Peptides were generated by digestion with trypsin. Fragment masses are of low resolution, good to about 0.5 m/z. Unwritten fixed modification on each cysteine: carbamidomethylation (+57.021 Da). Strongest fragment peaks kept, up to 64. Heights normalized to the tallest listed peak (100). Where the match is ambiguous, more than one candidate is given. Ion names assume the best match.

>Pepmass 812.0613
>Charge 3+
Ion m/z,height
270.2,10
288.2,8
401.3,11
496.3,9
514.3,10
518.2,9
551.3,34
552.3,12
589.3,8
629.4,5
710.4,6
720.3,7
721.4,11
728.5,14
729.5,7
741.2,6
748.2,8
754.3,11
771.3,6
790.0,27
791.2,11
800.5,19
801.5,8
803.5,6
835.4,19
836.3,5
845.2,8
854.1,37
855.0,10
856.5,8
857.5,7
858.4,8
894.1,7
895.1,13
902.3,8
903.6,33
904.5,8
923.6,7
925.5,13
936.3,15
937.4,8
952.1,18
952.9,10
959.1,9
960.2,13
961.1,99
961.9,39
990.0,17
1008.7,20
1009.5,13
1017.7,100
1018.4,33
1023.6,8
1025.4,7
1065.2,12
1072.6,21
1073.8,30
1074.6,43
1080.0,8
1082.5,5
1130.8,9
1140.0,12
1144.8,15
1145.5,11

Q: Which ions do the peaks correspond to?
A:
518.2  y4
589.3  y5 +A
720.3  y6 +M
835.4  y7 +D
936.3  y8 +T
790.0  y13^2+
854.1  y14^2+ +K
903.6  y15^2+ +V
961.1  y16^2+ +D
1017.7  y17^2+ +L
1073.8  y18^2+ +L
1130.8  y19^2+ +L
754.3  y19^3+
288.2  b3 +SSL
401.3  b4 +L
514.3  b5 +L
629.4  b6 +D
728.5  b7 +V
856.5  b8 +K
800.5  b14^2+
923.6  b16^2+ +DM
959.1  b17^2+ +A
1023.6  b18^2+ +E
1080.0  b19^2+ +L
1144.8  b20^2+ +E
952.1  y16-H2O^2+
1008.7  y17-H2O^2+
270.2  b3-H2O
496.3  b5-H2O
729.5  b7 isotope
836.3  y7 isotope
937.4  y8 isotope

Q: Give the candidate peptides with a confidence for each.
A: SSLLLDVKPWDDETDMAELEK - 0.99

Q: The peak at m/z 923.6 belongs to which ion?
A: Identity of m/z 923.6: b16^2+ - the first 16 residues (SSLLLDVKPWDDETDM), charge 2+.

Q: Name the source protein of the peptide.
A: Elongation factor 1-beta (CGI_10021397, K1RCW3), residues 135 to 155 (shared; other genes: 5).

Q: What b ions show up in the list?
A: b3, b4, b5, b6, b7, b8, b14, b16, b17, b18, b19 and b20.

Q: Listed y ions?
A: y4, y5, y6, y7, y8, y13, y14, y15, y16, y17, y18 and y19.